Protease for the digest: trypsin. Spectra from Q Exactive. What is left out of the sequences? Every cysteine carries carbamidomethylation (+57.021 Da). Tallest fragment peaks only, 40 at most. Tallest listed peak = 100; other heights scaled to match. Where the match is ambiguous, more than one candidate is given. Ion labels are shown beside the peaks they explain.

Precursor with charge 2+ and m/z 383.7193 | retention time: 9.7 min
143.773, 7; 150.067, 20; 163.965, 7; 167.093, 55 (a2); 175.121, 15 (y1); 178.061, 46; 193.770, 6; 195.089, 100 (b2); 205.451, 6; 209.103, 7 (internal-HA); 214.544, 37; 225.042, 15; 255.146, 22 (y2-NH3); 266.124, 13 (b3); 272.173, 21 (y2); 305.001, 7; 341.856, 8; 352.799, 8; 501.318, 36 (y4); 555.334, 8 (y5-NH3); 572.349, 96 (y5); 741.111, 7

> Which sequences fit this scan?
1. GHATKPR (0.99)

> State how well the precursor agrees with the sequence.
Compared with the calculated m/z (383.7196), the error amounts to -0.7 ppm.

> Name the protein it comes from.
RNA polymerase sigma factor SigA (sigA, P9WGI1), residues 93 to 99.

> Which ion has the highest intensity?
Ion: b2. m/z: 195.089. Corresponds to the first 2 residues (GH), charge 1+.